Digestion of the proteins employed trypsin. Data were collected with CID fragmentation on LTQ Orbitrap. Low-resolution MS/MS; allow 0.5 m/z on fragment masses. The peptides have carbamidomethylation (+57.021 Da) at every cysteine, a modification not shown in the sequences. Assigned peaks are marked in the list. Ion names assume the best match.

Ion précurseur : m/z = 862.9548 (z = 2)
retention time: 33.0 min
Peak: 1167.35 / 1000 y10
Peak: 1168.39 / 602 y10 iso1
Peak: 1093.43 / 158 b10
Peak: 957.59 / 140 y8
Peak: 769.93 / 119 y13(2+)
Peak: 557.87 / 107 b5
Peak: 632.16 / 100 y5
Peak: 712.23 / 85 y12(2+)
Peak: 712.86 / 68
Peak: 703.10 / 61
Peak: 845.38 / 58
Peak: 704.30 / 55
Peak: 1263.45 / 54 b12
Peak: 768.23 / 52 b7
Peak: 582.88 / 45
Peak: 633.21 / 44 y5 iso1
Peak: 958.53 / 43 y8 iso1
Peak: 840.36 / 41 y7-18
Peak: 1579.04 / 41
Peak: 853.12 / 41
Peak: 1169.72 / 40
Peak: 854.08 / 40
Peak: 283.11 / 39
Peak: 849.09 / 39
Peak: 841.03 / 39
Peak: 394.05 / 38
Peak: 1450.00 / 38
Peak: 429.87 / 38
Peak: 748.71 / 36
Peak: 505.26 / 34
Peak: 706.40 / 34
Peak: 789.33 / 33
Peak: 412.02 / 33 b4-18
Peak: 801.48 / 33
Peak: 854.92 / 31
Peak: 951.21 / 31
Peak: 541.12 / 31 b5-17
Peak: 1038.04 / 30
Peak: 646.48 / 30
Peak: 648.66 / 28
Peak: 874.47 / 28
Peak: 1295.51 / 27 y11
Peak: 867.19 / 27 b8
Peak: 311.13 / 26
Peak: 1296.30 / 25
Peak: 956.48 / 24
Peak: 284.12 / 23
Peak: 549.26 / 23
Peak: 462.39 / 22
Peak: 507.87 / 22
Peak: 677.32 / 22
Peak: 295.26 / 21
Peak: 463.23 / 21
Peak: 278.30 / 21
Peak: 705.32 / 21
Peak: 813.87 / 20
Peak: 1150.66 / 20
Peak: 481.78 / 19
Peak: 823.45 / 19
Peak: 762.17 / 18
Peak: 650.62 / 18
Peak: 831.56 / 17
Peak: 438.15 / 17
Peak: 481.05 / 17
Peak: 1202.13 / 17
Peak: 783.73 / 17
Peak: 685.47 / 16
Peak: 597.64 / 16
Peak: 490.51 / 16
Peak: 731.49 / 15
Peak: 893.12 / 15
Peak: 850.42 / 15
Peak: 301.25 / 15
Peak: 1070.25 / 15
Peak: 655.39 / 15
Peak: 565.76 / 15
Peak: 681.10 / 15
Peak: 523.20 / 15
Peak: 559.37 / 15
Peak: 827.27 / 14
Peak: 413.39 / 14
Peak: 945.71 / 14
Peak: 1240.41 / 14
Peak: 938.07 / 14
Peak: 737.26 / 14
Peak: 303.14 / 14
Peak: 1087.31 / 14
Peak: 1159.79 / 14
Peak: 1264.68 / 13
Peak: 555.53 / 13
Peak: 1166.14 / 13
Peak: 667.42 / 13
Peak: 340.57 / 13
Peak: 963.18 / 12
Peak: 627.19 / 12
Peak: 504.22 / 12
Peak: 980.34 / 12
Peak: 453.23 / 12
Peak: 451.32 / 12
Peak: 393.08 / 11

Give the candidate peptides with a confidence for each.
ADDQKPIVPEGLWEK - 0.99

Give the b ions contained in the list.
b5, b7, b8, b10 and b12.

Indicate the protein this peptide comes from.
Acetyl-coenzyme A carboxylase carboxyl transferase subunit beta (accD, A0A2T5IKG7), residues 20 to 34.

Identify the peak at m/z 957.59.
The peak at m/z 957.59 is assigned to y8, which represents the last 8 residues (VPEGLWEK), charge 1+.

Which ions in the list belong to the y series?
y5, y8, y10, y11, y12 and y13.